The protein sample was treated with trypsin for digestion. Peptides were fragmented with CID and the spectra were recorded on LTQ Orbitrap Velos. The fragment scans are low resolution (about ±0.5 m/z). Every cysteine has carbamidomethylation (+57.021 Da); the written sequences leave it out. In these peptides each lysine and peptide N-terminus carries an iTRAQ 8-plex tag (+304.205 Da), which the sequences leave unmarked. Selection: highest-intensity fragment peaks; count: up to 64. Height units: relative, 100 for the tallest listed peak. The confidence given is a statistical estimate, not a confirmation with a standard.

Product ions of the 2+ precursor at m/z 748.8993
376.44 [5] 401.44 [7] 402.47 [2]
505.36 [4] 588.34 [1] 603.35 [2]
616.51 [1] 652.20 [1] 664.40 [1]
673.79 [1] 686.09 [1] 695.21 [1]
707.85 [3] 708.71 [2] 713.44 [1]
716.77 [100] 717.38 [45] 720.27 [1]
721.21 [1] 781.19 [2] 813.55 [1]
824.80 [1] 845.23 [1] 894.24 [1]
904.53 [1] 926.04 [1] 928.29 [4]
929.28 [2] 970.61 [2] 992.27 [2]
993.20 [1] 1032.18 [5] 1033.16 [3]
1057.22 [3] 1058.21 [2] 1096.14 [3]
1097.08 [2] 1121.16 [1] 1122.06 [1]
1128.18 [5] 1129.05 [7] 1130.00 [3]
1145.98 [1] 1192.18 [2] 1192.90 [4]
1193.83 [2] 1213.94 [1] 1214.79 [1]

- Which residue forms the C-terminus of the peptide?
  Arginine, i.e. R.

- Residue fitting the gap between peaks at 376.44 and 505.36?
  The step is 128.92; glutamate (E) has residue mass 129.04 and matches it.

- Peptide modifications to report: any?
  Yes, the following: oxidation on M3.

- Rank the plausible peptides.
  AEM(+15.99)ELSDLIR
Chance of being right: 0.98

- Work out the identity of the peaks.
  b1 at 376.44; y3 at 401.44; y3+i at 402.47; b2 at 505.36; y6 at 716.77

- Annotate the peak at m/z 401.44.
  The ion observed at m/z 401.44 is y3. It represents the last 3 residues (LIR), charge 1+.